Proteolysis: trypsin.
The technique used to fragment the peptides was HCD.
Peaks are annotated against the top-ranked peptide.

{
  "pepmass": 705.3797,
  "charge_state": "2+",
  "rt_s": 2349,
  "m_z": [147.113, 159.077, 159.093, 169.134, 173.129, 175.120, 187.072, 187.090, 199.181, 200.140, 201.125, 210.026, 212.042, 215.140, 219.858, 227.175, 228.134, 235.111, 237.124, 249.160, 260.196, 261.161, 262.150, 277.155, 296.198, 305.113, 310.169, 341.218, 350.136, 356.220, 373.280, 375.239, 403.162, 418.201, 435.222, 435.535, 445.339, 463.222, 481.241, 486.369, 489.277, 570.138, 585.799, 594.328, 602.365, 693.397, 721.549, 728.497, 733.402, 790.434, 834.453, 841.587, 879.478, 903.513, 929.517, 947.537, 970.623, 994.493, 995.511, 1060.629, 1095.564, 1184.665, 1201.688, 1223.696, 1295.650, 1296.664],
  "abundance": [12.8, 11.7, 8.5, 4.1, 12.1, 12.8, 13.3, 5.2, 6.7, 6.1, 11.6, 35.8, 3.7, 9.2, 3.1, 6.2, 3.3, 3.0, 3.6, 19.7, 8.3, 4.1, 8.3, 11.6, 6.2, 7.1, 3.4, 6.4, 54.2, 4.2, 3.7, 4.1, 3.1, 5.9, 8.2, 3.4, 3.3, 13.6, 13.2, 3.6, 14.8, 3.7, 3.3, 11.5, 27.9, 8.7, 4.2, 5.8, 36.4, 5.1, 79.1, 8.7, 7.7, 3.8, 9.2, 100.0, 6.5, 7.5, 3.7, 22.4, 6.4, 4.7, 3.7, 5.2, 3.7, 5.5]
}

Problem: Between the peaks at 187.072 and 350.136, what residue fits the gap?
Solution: That is a gap of 163.064, so it matches tyrosine (Y) (residue mass 163.063).

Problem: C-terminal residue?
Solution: That is arginine (R).

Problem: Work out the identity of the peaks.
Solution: {"y1": 175.120, "y2": 262.150, "y3": 375.239, "y4": 489.277, "y5": 602.365, "y6": 733.402, "y7": 834.453, "y8": 947.537, "y9": 1060.629, "y10": 1223.696, "b2": 187.072, "b3": 350.136, "b4": 463.222, "y8-H2O": 929.517, "a2": 159.077, "internal IS-CO": 173.129, "internal IL-CO": 199.181, "internal LN-CO": 200.140, "internal IS": 201.125, "internal LT": 215.140, "internal IL": 227.175, "internal LN": 228.134, "internal YI-CO": 249.160, "internal YI": 277.155, "internal LNI": 341.218}

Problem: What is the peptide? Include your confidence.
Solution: GEYILTMLNISR [0.99]